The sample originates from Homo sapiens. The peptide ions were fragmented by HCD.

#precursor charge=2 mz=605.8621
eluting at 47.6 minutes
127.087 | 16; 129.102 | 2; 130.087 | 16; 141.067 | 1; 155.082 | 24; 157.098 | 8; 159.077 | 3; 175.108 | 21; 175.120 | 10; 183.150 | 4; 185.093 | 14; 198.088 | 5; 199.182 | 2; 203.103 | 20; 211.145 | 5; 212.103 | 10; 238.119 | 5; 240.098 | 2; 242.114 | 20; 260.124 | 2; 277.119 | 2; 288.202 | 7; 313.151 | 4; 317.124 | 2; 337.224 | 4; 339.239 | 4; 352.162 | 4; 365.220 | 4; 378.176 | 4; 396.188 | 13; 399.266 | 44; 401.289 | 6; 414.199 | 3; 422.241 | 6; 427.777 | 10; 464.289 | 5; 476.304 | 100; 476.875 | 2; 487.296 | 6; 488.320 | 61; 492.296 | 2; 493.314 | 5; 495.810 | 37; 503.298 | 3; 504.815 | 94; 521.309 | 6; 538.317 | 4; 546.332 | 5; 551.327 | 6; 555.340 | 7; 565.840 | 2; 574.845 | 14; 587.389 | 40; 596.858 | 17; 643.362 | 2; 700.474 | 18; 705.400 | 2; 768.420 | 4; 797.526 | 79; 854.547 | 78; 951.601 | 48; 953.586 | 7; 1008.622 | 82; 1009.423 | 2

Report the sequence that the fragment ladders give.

At charge 2+, a precursor m/z of 605.8621 gives a neutral mass of 1209.710 Da.

Stepping through the y ions from the C-terminus, beginning from water plus a proton (19.018):
y1 175.120: +156.102 = R
y2 288.202: +113.082 = L/I
y3 401.289: +113.087 = L/I
y4 488.320: +87.031 = S
y5 587.389: +99.069 = V
y6 700.474: +113.085 = L/I
y7 797.526: +97.052 = P
y8 854.547: +57.021 = G
y9 951.601: +97.054 = P
y10 1008.622: +57.021 = G
From the last y ion up to MH+: 202.09 = possibly A + M, or T + T (order not shown)

b ions: N-terminus first, starting mass one proton (1.007):
b2 203.103: +202.096 = possibly A + M, or T + T (order not shown)
b3 260.124: +57.021 = G
b5 414.199: +154.075 = possibly G + P (order not shown)

Putting the steps together: [gap 202.096]GPGPLVSLLR. This is not a full sequence. I and L are not distinguished.

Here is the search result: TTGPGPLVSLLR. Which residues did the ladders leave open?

202.096 = TT (calculated 202.095)
The peptide's calculated mass is 1209.708 Da.

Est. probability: 0.99
What each peak is:
y1 175.120
y2 288.202
y3 401.289
y4 488.320
y5 587.389
y6 700.474
y7 797.526
y7++ 399.266
y8 854.547
y8++ 427.777
y9 951.601
y9++ 476.304
y10 1008.622
y10++ 504.815
y11++ 555.340
b2 203.103
b3 260.124
b5 414.199
y10-H2O++ 495.810
y11-H2O++ 546.332
b2-H2O 185.093
b3-H2O 242.114
b5-H2O 396.188
b8-H2O 705.400
a2 175.108
precursor-H2O++ 596.858
int GP-CO 127.087
int TG-H2O 141.067
int GP 155.082
int TG 159.077
int PL-CO 183.150
int PL 211.145
int GPG 212.103
int TGPG 313.151
int PGPL 365.220
int PGPLV 464.289